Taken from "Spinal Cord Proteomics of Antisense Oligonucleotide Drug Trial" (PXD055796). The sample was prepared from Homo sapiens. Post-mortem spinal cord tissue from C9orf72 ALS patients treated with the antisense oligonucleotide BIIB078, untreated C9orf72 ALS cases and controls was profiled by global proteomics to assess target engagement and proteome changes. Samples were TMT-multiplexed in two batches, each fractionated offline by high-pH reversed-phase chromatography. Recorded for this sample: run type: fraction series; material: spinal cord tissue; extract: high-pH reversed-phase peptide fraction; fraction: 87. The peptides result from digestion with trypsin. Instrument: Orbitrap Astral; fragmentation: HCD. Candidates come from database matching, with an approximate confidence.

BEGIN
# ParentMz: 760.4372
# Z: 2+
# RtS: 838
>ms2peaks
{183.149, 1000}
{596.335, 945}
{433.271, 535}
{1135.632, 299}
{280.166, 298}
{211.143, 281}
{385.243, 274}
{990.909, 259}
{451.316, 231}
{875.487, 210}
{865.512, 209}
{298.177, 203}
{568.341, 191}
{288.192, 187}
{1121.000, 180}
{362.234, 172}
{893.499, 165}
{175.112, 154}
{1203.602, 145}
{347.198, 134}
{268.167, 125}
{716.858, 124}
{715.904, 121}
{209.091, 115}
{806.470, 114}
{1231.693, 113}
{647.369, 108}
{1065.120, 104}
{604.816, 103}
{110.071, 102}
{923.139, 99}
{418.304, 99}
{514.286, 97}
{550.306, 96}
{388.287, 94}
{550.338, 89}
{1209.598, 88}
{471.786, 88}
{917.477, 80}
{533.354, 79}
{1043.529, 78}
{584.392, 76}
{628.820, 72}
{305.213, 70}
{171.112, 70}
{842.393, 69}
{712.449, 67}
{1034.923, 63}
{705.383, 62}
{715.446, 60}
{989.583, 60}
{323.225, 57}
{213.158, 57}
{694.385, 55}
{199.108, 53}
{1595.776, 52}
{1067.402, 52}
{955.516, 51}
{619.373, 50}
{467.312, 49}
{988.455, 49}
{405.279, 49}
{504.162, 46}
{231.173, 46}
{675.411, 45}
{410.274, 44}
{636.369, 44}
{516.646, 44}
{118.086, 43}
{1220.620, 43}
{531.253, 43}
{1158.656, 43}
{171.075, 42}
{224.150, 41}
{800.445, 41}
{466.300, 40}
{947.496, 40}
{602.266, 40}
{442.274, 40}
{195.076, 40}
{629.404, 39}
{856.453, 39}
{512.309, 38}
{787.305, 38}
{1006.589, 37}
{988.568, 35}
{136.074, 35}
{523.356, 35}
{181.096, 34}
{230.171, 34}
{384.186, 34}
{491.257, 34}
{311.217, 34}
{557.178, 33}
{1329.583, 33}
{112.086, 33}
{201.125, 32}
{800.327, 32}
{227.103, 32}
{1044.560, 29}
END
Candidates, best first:
#1 (+304.21)-GAYPLSIEPIGV 99%
Modifications: a TMTpro tag on the N-terminus; Error: -1.3 ppm; Explained intensity: 39%; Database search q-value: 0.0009; From protein: Ceruloplasmin (CP, P00450); Protein positions: 469-480; Cleavage: one end was not made by the enzyme; Residues whose order the peaks leave open: P4-L5, I10-G11
Explained peaks: 118.09 [y1+], 136.07 [imm Y], 268.17 [internal PIG], 280.17 [internal PLS-H2O], 288.19 [y3+], 298.18 [internal PLS], 305.21 [intact tag], 362.23 [b1+], 385.24 [y4+], 405.28 [a2+], 433.27 [b2+], 514.29 [y5+], 568.34 [a3+], 596.34 [b3+], 806.47 [b5+], 865.51 [a6+], 875.49 [b6-H2O+], 893.50 [b6+], 988.57 [b7-H2O+], 1006.59 [b7+], 1135.63 [b8+]